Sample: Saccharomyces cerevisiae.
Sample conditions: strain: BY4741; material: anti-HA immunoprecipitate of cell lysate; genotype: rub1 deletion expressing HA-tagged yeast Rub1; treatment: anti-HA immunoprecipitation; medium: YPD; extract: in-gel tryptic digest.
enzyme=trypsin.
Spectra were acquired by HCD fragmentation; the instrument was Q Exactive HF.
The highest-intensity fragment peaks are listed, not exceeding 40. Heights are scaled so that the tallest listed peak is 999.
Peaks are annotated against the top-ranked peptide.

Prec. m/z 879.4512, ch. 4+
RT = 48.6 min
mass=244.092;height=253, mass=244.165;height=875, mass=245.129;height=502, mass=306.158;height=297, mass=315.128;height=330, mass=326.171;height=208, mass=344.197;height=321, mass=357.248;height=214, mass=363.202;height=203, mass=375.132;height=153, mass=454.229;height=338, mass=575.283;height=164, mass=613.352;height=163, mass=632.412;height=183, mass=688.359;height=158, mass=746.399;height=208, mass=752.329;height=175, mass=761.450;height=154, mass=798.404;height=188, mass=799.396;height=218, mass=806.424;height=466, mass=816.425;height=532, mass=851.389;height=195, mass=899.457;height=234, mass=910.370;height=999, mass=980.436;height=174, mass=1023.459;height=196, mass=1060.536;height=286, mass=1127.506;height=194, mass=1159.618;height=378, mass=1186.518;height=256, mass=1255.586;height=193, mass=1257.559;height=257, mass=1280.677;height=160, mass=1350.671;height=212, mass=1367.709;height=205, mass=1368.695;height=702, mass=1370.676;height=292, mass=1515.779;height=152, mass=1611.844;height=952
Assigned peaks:
244.17 y2 +PK
357.25 y3 +L
632.41 y5 +FK
761.45 y6 +E
1280.68 y10
1367.71 y11 +S
1611.84 y13 +PF
806.42 y13(2+)
899.46 y14(2+) +W
363.20 b3 +AKY
575.28 b5 +PD
688.36 b6 +L
816.43 b7 +Q
1060.54 b9 +PF
1159.62 b10 +V
1350.67 y11-17
798.40 b7-18
799.40 b7-17
244.09 int EN
245.13 int PF
315.13 int AEN
326.17 int PDL
344.20 int PFV
375.13 int ENM
454.23 int PDLQ
752.33 int PFSYQE
Suggested sequence: AKYPDLQPFVLAENMWPFSYQEVEFKLPK
Conf.: confident, 99%
Competing matches: n/a
PTMs: none; Calculated mass: 3513.7683 Da; Precursor mass error: +2.1 ppm; Matched intensity: 65%; Bonds covered: 14 of 28; Species: Saccharomyces cerevisiae; Measured neutral mass: 3513.776 Da; Residues whose order the peaks leave open: A1-Y3, P4-D5, P8-F9, L11-M15, P17-F18, Y20-V23, F25-K26, P28-K29